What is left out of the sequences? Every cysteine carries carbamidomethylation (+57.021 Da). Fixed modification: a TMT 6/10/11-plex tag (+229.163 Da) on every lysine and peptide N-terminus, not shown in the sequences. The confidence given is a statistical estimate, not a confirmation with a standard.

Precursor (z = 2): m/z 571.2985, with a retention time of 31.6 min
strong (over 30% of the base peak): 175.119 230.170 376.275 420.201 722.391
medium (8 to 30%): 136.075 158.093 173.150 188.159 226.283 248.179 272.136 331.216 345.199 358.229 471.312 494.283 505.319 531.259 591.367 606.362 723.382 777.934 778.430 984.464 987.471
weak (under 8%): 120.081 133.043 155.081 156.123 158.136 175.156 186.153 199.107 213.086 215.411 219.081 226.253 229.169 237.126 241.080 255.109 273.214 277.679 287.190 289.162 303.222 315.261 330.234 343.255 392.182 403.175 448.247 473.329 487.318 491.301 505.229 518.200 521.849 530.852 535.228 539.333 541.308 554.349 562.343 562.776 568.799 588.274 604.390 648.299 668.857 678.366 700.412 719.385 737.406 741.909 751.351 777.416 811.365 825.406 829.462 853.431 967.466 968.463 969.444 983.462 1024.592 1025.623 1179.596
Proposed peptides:
1. TYLDMNR - firm
Modified residues: only the fixed ones
Precursor mass error: +2.1 ppm
Intensity explained: 41%
Backbone bonds with an ion: 6 of 6
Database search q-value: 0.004
Measured neutral mass: 1140.582 Da
Peak labels:
230.17  cleaved tag
722.39  b4
420.20  y3
175.12  y1
494.28  b2
158.09  y1-NH3
136.08  immonium Y
331.22  b1
272.14  y2-NH3
968.46  b6 isotope
967.47  b6
403.18  y3-NH3
289.16  y2
853.43  b5
535.23  y4
303.22  a1
392.18  int(YLD)
518.20  y4-NH3

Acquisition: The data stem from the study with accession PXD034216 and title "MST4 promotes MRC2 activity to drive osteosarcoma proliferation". Organism(s): Homo sapiens. Experimental condition: strain: SaOS-2; material: osteosarcoma cells; tmt mix: MST4 overexpression and empty vector control, three replicates each. Digest: trypsin. The instrument was Orbitrap Fusion, and the fragmentation method was HCD.